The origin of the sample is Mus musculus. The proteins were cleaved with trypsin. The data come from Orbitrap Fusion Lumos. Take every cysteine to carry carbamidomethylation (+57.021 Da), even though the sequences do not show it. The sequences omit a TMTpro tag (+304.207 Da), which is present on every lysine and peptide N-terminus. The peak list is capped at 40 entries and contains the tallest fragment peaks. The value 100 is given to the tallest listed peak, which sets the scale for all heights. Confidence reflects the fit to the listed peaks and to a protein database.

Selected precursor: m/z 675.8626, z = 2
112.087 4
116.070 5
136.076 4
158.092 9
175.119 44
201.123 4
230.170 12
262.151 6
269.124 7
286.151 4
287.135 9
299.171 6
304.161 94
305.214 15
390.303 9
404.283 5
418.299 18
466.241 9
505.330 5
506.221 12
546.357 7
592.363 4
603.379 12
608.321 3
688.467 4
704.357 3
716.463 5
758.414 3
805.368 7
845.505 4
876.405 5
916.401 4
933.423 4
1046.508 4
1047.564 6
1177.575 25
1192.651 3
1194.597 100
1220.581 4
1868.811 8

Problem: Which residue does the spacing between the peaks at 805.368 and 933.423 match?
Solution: Taking the difference yields 128.055, in agreement with glutamine (Q), residue mass 128.059.

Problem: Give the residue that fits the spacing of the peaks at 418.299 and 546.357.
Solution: The gap is 128.058, which matches glutamine (Q), residue mass 128.059.

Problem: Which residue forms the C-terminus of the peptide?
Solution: R (arginine).

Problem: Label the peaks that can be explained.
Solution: 175.119 [y1 +R], 304.161 [y2 +E], 506.221 [y4 +SD], 805.368 [y7 +GLE], 933.423 [y8 +Q], 418.299 [b1 +L], 546.357 [b2 +Q], 603.379 [b3 +G], 716.463 [b4 +L], 845.505 [b5 +E], 1047.564 [b7 +SD], 158.092 [y1-NH3], 286.151 [y2-H2O], 287.135 [y2-NH3], 916.401 [y8-NH3], 390.303 [a1], 688.467 [a4], 299.171 [internal-QGL], 112.087 [immonium R-NH3], 305.214 [intact tag]

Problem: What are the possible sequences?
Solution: LQGLESDER
Match confidence: 0.99

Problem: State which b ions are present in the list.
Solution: b1, b2, b3, b4, b5 and b7.

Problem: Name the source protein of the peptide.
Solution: Peroxiredoxin-4 (Prdx4, O08807), residues 38 to 46.